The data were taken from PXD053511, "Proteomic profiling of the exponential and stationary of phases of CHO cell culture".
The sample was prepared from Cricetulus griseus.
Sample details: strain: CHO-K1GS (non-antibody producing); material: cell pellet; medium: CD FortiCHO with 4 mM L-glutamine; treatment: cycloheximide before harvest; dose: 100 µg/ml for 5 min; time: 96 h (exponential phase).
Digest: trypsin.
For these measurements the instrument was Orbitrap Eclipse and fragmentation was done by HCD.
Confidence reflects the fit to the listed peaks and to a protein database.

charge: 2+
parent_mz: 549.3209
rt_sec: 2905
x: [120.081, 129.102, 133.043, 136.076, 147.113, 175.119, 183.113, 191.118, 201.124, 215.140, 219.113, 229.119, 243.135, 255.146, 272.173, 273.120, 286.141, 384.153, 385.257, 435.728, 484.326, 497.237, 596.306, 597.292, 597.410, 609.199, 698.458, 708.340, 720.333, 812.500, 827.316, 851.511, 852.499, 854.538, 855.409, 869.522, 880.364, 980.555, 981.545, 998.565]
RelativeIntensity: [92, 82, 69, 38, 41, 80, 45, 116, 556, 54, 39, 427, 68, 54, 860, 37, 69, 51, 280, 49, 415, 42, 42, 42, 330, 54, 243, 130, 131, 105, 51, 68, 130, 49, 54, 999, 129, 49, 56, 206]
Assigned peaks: 175.119 -> y1, 272.173 -> y2, 385.257 -> y3, 484.326 -> y4, 597.410 -> y5, 698.458 -> y6, 812.500 -> y7, 869.522 -> y8, 998.565 -> y9, 229.119 -> b2, 286.141 -> b3, 255.146 -> y2-NH3, 851.511 -> y8-H2O, 852.499 -> y8-NH3, 980.555 -> y9-H2O, 981.545 -> y9-NH3, 596.306 -> b6-H2O, 597.292 -> b6-NH3, 201.124 -> a2, 215.140 -> int(TL), 273.120 -> int(GNT)
Suggested sequence: VEGNTLVIPR
Match confidence: 99%
Mods: none | Molecular formula: C48H84N14O15 | Mass error: +2.9 ppm | Backbone bonds with an ion: 9 of 9 | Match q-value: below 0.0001 | Observed mass: 1096.627 Da